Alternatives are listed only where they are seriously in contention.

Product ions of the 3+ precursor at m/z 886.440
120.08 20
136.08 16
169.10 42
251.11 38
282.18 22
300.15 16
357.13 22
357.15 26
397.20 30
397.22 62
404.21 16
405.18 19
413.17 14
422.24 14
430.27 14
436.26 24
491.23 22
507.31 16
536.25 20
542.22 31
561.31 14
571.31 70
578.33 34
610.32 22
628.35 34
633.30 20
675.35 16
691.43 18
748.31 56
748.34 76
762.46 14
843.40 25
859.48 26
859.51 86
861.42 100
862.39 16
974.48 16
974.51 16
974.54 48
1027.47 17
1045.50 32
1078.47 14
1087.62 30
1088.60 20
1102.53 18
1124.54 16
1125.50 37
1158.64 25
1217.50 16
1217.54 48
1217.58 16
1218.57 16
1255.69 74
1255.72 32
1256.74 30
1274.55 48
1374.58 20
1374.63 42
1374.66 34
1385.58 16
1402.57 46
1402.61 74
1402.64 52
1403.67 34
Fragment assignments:
b7 861.42
y9 859.51
b6 748.34
b13 1402.61
y12-NH3^2+ 571.31
b12 1274.55
y10 974.54
b11 1217.54
a13 1374.63
internal PA 169.10
a2 251.11
y13^2+ 628.35
y6 578.33
y13 1255.72
b9 1045.50
y11 1087.62
y12 1158.64
b7-H2O 843.40
y4 436.26
internal PAL 282.18
b4 536.25
F immonium 120.08
b5 633.30
y7 691.43
b10 1102.53
b9-H2O 1027.47
b13-NH3 1385.58
Y immonium 136.08
y9^2+ 430.27
y6-NH3 561.31
y8 762.46
Likeliest peptide: DYTRPDLPSGDGQPALDPAIAAAFAK
Posterior probability: 99%
PTMs: none; Cleavages seen: 17 of 25; Source protein: Polypyrimidine tract-binding protein 2 (PTBP2, Q9UKA9); Organism: Homo sapiens; Residues whose order the peaks leave open: D1-R4, P8-S9, A23-K26

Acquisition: Source species: Homo sapiens. Sample conditions: strain: induced pluripotent stem cell line 606A1, passage 46; material: cell lysate. The peptides result from digestion with trypsin. These spectra were measured on TripleTOF 5600.